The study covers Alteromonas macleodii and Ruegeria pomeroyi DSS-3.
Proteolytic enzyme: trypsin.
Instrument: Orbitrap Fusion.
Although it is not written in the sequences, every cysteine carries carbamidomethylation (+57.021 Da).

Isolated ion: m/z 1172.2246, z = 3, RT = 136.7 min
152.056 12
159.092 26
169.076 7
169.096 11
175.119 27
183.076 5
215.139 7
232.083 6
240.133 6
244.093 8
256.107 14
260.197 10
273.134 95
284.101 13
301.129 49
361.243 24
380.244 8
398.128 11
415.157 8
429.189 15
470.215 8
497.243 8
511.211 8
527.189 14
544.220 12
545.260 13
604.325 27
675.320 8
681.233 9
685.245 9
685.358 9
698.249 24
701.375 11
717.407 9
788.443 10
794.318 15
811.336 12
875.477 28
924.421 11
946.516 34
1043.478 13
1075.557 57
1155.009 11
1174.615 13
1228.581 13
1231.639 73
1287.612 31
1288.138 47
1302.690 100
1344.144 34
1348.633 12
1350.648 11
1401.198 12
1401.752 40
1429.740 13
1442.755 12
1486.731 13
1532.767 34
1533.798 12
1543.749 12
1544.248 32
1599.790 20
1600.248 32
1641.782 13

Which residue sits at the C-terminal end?
Lysine, i.e. K.

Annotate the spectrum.
159.09,immonium W
215.14,LT internal
244.09,QD internal
260.20,y2
273.13,a2
284.10,b2-NH3
301.13,b2
361.24,y3
415.16,QDNG internal
429.19,b3
527.19,b4-NH3
544.22,b4
604.33,y5
698.25,b6-NH3
701.38,y14++
717.41,y6
788.44,y7
811.34,b7-NH3
875.48,y8
924.42,b8-NH3
946.52,y9
1075.56,y10
1174.62,y11
1228.58,y23-NH3++
1231.64,y12
1287.61,y24++
1302.69,y13
1344.14,y25++
1401.75,y14
1532.77,y15
1543.75,y29++
1544.25,y29++ 13C

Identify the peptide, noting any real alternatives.
NWQDNGLLTQSGFDYDKMVAGVEASALNETLK
Probability correct: 0.90
Close rivals: none in contention

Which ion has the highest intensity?
m/z 1302.690 corresponds to y13, i.e. the last 13 residues (AGVEASALNETLK), charge 1+.

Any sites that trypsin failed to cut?
1, C-terminal to K17.

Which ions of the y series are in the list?
y2, y3, y5, y6, y7, y8, y9, y10, y11, y12, y13, y14, y15, y24, y25 and y29.

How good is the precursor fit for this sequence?
The calculated m/z comes out at 1172.2313, for an error of -5.8 ppm.